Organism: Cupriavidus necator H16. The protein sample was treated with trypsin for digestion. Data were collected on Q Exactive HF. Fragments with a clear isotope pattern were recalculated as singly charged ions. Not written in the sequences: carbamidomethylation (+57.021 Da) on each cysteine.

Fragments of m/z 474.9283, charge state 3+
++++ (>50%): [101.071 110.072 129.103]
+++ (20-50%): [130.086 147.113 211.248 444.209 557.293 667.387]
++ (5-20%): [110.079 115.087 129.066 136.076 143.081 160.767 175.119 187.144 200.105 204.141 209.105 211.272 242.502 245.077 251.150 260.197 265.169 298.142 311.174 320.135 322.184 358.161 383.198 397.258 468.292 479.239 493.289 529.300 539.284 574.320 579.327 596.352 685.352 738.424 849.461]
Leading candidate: KADELQAAQAHLK
Confidence: 99%
Next best: none close
PTMs: none | Chemical formula: C61H103N19O20 | Monoisotopic mass: 1421.7627 Da | Explained intensity: 76% | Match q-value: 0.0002 | Species: Cupriavidus necator | Order not shown by the fragments: K1-E4
Peaks accounted for: 147.11 = y1, 260.20 = y2, 397.26 = y3, 468.29 = y4, 596.35 = y5, 667.39 = y6, 738.42 = y7, 444.21 = b4, 557.29 = b5, 685.35 = b6, 129.10 = y1-H2O, 130.09 = y1-NH3, 579.33 = y5-NH3, 849.46 = y8-NH3, 298.14 = b3-NH3, 539.28 = b5-H2O, 529.30 = a5, 115.09 = int AA-CO, 143.08 = int AA, 200.11 = int QA, 209.11 = int AH, 245.08 = int DE, 251.15 = int HL, 358.16 = int DEL, 101.07 = imm. Q, 110.07 = imm. H